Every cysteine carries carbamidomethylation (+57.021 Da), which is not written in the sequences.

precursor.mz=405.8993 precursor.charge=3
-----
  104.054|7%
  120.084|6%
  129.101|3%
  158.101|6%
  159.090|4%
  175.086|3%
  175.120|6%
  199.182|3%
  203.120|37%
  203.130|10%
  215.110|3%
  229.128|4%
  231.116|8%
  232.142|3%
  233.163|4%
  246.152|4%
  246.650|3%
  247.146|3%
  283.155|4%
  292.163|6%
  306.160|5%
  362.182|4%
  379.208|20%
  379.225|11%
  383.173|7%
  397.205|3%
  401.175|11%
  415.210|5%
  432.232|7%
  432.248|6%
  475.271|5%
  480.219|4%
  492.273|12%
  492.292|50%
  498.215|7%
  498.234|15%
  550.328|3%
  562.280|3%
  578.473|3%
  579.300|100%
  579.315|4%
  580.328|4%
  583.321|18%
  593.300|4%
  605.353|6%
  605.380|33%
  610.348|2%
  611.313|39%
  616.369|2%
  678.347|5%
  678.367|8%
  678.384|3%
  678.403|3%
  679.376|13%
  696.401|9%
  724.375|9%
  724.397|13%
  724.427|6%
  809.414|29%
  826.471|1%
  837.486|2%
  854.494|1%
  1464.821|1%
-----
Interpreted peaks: 175.120 (y1 +R), 232.142 (y2 +G), 379.208 (y3 +F), 492.292 (y4 +L), 246.650 (y4^2), 605.380 (y5 +I), 401.175 (b3 +ERD), 498.234 (b4 +P), 611.313 (b5 +I), 306.160 (b5^2), 724.397 (b6 +I), 837.486 (b7 +L), 215.110 (y2-17), 362.182 (y3-17), 475.271 (y4-17), 383.173 (b3-18), 480.219 (b4-18), 593.300 (b5-18), 583.321 (a5), 696.401 (a6)
Best hit: ERDPIILFGR
Estimated probability: 99%
Formula: C55H90N16O15
Monoisotopic mass: 1214.6772 Da
Precursor mass error: -0.9 ppm
Matched intensity: 41%
Bonds covered: 7 of 9
Precursor neutral mass: 1214.676 Da
Order taken from the database: E1-D3

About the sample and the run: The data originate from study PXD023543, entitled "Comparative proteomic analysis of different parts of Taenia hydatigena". Source species: Taenia hydatigena. The study compares the proteomes of two parts of the larval cyst (Cysticercus tenuicollis) of the canine tapeworm Taenia hydatigena: the scolex (CS) and the cyst without the scolex (CWS). The cysts were collected from the mesentery of slaughtered sheep and profiled by label-free LC-MS/MS, with selected proteins validated by Western blotting. Cyst parts ground in liquid nitrogen with protease inhibitors, centrifuged, filtered; SDS-PAGE, gel bands in-gel digested; nanoLC-MS/MS on LTQ Orbitrap Velos, DDA top 8, HCD; Mascot search against Taenia solium database, iBAQ label-free quantification. Enzyme: trypsin.